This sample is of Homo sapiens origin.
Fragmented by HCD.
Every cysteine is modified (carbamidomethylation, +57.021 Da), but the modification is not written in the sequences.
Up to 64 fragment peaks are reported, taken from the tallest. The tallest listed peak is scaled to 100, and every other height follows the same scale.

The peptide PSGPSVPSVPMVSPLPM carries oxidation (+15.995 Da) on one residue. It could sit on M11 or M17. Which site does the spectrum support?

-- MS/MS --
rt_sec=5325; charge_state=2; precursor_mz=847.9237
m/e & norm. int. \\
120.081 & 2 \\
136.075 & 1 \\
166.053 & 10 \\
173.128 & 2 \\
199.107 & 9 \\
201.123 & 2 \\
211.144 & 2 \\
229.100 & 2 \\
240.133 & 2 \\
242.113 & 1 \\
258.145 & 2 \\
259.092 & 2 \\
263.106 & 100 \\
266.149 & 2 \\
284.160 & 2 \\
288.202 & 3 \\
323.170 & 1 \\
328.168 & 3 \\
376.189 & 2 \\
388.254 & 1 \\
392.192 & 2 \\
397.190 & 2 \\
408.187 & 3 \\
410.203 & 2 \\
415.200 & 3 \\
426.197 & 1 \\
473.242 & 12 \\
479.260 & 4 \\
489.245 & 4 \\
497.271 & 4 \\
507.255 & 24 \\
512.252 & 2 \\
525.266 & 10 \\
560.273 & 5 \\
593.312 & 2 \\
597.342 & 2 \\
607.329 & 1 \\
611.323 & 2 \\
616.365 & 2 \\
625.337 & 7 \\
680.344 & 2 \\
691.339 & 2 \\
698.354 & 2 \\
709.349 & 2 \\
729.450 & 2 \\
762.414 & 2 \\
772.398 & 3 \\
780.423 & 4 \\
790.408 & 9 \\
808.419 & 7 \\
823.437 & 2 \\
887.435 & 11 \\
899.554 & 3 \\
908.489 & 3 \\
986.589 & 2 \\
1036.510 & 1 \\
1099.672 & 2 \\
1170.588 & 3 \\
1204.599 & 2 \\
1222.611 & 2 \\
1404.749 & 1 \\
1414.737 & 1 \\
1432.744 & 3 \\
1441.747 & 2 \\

Site = M17; peptide = PSGPSVPSVPMVSPLPM[Oxidation]. M17 fits y1 at 166.053, y2 at 263.106 and y4 at 473.242; the alternative, M11, fails to.

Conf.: 99%
Identified fragments:
y1 166.053
y2 263.106
y3 376.189
y4 473.242
y5 560.273
y8 887.435
y11 1170.588
b3 242.113
b5 426.197
b6 525.266
b8 709.349
b9 808.419
b11 1036.510
b13 1222.611
b15 1432.744
y2-CH4SO 199.107
y8-CH4SO 823.437
b5-H2O 408.187
b6-H2O 507.255
b8-H2O 691.339
b9-H2O 790.408
b13-H2O 1204.599
b15-H2O 1414.737
a6 497.271
a9 780.423
a15 1404.749
PL internal 211.144
PM internal 229.100
PSV-H2O internal 266.149
PSV internal 284.160
VPM internal 328.168
SVPM internal 415.200
PSVPM internal 512.252
PSVPMV internal 611.323
PMVSPL internal 625.337